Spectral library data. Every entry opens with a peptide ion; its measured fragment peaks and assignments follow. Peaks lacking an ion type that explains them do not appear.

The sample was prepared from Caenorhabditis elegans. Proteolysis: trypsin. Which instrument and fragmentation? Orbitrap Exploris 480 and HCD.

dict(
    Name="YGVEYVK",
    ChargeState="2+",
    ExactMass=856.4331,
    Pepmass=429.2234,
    mass_to_charge=[129.102, 130.086, 136.075, 147.112, 157.096, 193.096, 201.123, 221.091, 229.116, 246.180, 265.118, 286.140, 293.111, 374.169, 392.178, 409.245, 420.713, 421.205, 449.199, 520.272, 538.285, 637.353, 694.373],
    height=[203, 73, 1000, 170, 44, 42, 23, 78, 29, 77, 12, 77, 26, 15, 17, 69, 13, 32, 61, 48, 71, 79, 372],
    ion=["y1-H2O+", "y1-NH3+", "Y immonium", "y1+", "int GV", "a2+", "int VE-CO", "b2+", "int VE", "y2+", "int EY-CO", "int GVE", "int EY", "int VEY-H2O", "int VEY", "y3+", "parent-NH3++", "a4+", "b4+", "y4-H2O+", "y4+", "y5+", "y6+"]
)
How sure: 0.99

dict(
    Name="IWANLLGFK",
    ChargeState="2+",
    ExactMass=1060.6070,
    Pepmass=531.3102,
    mass_to_charge=[159.091, 272.174, 299.167, 300.167, 351.198, 464.287, 466.253, 691.411, 762.448, 948.518],
    height=[302, 426, 127, 135, 227, 172, 206, 224, 1000, 563],
    ion=["W immonium", "a2+", "int ANL", "b2+", "y3+", "y4+", "y8-NH3++", "y6+", "y7+", "y8+"]
)
How sure: 0.99

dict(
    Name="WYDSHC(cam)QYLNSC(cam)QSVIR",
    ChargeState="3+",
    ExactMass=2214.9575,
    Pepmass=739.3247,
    mass_to_charge=[136.075, 159.091, 175.117, 322.155, 474.300, 489.176, 602.359, 762.381, 849.425, 963.458, 977.347, 1015.444, 1123.381],
    height=[771, 972, 228, 449, 253, 203, 285, 245, 700, 1000, 274, 289, 246],
    ion=["Y immonium", "W immonium", "y1+", "a2+", "y4+", "b7++", "y5+", "y6+", "y7+", "y8+", "b7+", "y16++", "b8-NH3+"]
)
How sure: 0.99